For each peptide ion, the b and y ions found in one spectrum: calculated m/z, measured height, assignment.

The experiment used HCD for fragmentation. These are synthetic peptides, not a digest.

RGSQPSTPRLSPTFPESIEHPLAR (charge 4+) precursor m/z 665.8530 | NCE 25
175.119=6 y1
228.650=2 y4++
246.156=2 y2
297.180=20 y5++
307.156=1 b6++
308.175=9 y8+++
359.240=2 y3
361.701=10 y6++
418.243=6 y7++
429.220=1 b4
455.913=1 b13+++
456.293=57 y4
461.759=25 y8++
484.257=2 b9++
537.286=4 b15+++
574.807=56 y10++
580.301=3 b16+++
584.315=3 b11++
593.352=33 y5
609.311=6 b17+++
613.305=1 b6
647.006=1 b18+++
648.341=7 y11++
649.686=1 y17+++
683.365=33 b13++
683.369=33 y18+++
690.020=2 b19+++
714.353=1 b7
722.394=27 y6
735.706=28 b20+++
747.391=2 y13++
756.900=100 b14++
805.752=2 b22+++
829.431=3 b23+++
835.478=6 y7
869.947=17 b16++
913.463=13 b17++
922.510=9 y8
970.005=5 b18++
1034.526=18 b19++
1051.553=5 y9
1148.606=6 y10

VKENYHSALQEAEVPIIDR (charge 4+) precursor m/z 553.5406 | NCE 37
175.119=35 y1
228.171=4 b2
290.146=3 y2
307.187=30 y5++
403.230=28 y3
465.227=7 b8++
516.314=27 y4
521.769=13 b9++
585.799=17 b10++
613.367=100 y5
634.320=3 b5
650.320=20 b11++
685.839=9 b12++
712.435=3 y6
750.360=5 b13++
771.378=4 b6
841.478=6 y7
858.410=3 b7
929.448=6 b8
1042.532=10 b9
1170.590=3 b10

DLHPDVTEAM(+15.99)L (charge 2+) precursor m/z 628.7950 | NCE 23
132.102=10 y1
229.118=1 b2
279.137=55 y2
350.174=20 y3
366.177=17 b3
389.690=2 b7++
454.211=17 b8++
479.217=3 y4
489.730=80 b9++
563.248=75 b10++
578.257=1 b5
580.265=5 y5
677.325=16 b6
778.373=13 b7
891.413=4 y8
907.416=44 b8
978.453=100 b9
1125.488=28 b10

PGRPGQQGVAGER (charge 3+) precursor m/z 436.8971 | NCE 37
155.081=7 b2
175.119=44 y1
181.095=1 y3++
204.621=1 b4++
216.614=1 y4++
233.132=4 b5++
297.161=19 b6++
304.162=4 y2
311.183=22 b3
361.183=39 y3
361.191=39 b7++
389.701=11 b8++
422.717=1 y8++
432.220=100 y4
439.236=2 b9++
465.257=13 b5
499.754=4 y10++
531.289=21 y5
577.805=2 y11++
588.310=51 y6
593.315=29 b6
606.316=33 y12++
716.369=8 y7
721.374=2 b7
778.395=16 b8
844.427=1 y8
877.464=1 b9
901.449=3 y9
998.501=5 y10
1005.522=1 b11